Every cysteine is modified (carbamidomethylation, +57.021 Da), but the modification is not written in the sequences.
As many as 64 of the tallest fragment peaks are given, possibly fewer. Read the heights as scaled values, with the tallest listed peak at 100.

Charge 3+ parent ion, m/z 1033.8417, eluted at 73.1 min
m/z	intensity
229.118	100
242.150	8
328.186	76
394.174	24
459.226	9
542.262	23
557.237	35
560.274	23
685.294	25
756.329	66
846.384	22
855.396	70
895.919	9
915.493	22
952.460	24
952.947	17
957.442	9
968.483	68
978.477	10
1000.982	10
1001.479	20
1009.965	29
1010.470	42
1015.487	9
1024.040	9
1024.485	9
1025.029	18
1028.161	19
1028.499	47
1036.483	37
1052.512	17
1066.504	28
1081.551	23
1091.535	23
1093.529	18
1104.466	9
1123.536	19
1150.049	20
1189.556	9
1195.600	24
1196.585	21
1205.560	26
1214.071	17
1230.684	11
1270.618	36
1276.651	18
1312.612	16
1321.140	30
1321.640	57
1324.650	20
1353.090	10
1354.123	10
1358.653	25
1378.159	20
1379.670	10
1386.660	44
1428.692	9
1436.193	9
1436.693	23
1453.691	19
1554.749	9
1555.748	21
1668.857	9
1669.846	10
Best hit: DIVMTLQNIHNEHTEENIIVAQYCSK - 0.90
Theoretical neutral mass: 3098.4801 Da
Precursor error: +7.5 ppm
Intensity explained: 73%
Bonds covered: 18 of 25
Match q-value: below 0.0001
From protein: Translin (A0A7M7Q1V5)
Protein positions: 39-64
Organism: Nasonia vitripennis
Observed mass: 3098.503 Da
Matched peaks:
b2	229.118
b3	328.186
y7	855.396
y8	968.483
y6	756.329
y22 2+ isotope	1321.640
p-NH3 3+ isotope	1028.499
y23 2+	1386.660
b17 2+ isotope	1010.470
y17 2+	1036.483
y21 2+	1270.618
y4	557.237
y22 2+	1321.140
b17 2+	1009.965
b18 2+	1066.504
y20-NH3 2+	1205.560
y5	685.294
y3	394.174
y10	1195.600
b5	560.274
y12-NH3	1436.693
y9	1081.551
b5-H2O	542.262
y19 2+	1150.049
y23-NH3 2+	1378.159
y11	1324.650
p-NH3 3+	1028.161
y12	1453.691
y20 2+	1214.071
b16 2+	952.947
y22-NH3 2+	1312.612
y24 2+	1436.193
b4	459.226
y13	1554.749
internal-LQ	242.150

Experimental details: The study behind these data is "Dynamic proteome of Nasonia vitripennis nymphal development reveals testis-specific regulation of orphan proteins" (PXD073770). The sample derives from Nasonia vitripennis. Proteins were proteolysed with trypsin. Run on Q Exactive HF.